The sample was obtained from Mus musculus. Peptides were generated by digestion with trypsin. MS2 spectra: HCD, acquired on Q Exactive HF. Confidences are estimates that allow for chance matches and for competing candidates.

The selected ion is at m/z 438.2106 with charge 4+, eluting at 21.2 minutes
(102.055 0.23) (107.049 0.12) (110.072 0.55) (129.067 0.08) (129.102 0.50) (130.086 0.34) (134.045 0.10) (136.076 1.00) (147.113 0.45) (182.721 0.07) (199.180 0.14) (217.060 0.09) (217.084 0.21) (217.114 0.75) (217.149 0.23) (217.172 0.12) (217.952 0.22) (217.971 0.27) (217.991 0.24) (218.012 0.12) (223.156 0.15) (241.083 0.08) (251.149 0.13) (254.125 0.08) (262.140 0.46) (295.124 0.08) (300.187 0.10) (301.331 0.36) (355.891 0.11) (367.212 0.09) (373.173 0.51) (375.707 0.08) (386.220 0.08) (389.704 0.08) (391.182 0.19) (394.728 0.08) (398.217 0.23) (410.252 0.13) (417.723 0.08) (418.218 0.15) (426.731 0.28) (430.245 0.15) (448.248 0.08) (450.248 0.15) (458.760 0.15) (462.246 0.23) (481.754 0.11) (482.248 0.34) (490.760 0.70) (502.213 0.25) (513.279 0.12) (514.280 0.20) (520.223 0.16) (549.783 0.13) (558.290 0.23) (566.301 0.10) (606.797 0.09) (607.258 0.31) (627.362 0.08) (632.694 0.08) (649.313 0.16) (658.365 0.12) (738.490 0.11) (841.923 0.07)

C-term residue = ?
K, that is, lysine.

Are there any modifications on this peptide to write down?
Yes. Modification list: oxidation on M2.

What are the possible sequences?
QM[+15.9949]RIIHGAGYSEEDK
Match confidence: 0.99

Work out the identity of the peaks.
102.055 = Imm-E, 110.072 = Imm-H, 129.067 = GA internal, 129.102 = y1-H2O, 130.086 = y1-NH3, 136.076 = Imm-Y, 147.113 = y1, 223.156 = IH-CO internal, 251.149 = IH internal, 262.140 = y2, 295.124 = y5-H2O²⁺, 373.173 = y3-H2O, 389.704 = b6-NH3²⁺, 391.182 = y3, 398.217 = b6²⁺, 417.723 = b7-H2O²⁺, 418.218 = b7-NH3²⁺, 426.731 = b7²⁺, 462.246 = b8²⁺, 481.754 = b9-H2O²⁺, 482.248 = b9-NH3²⁺, 490.760 = b9²⁺, 502.213 = y4-H2O, 520.223 = y4, 606.797 = b11-H2O²⁺, 607.258 = y5, 658.365 = b5